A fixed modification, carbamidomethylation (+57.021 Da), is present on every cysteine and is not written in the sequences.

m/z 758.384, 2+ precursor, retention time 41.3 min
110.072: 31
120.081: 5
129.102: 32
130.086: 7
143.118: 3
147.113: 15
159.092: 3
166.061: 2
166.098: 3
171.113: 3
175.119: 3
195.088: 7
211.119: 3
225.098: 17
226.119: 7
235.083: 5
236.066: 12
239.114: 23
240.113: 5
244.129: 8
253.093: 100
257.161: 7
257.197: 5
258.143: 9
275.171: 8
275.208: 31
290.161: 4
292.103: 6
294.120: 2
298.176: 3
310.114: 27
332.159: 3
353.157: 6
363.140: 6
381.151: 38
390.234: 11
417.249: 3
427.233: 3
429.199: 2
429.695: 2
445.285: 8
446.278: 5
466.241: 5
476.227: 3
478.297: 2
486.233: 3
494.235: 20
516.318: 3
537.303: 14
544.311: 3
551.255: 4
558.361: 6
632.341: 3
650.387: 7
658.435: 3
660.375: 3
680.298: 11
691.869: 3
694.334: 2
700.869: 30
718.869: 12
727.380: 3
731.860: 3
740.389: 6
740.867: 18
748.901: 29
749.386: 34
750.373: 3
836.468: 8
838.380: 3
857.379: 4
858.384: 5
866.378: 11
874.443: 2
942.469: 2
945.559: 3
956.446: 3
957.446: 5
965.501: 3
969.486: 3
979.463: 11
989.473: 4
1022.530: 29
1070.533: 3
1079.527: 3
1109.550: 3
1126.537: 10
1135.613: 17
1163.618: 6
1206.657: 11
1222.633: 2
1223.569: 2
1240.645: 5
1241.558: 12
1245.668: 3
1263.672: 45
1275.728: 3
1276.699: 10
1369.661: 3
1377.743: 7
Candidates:
#1 DHGALGEWLFDKK	0.99
PTMs: none
Molecular formula: C70H102N18O20
Protein's organism: Psylliodes chrysocephalus
Stretches of unproven order: none
Matched peaks:
ion	m/z
imm H	110.072
imm F	120.081
y1-H2O	129.102
y1-NH3	130.086
int LG-CO	143.118
y1	147.113
imm W	159.092
int LG	171.113
int HG	195.088
a2	225.098
b2-H2O	235.083
int DK	244.129
b2	253.093
y2-H2O	257.197
y2	275.208
b3-H2O	292.103
b3	310.114
a4	353.157
b4-H2O	363.140
b4	381.151
y3	390.234
a5	466.241
b5-H2O	476.227
int LGEW	486.233
b5	494.235
y4	537.303
b6	551.255
y11^2	632.341
y5	650.387
b7	680.298
y12-H2O^2	691.869
y12^2	700.869
y6	836.468
a8	838.380
b8	866.378
y7	965.501
b9	979.463
y8	1022.530
b10	1126.537
y9	1135.613
y10	1206.657
b11	1241.558
y11-H2O	1245.668
y11	1263.672
b12	1369.661

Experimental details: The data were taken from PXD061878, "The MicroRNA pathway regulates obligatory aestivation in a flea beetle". The sample was sourced from Psylliodes chrysocephalus. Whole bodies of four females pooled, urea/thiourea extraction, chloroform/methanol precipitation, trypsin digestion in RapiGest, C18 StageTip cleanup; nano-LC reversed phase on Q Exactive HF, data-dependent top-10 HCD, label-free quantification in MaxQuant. Experimental condition: material: whole body, adult females (pool of 4). Proteins were digested with trypsin. The spectra were recorded with HCD fragmentation.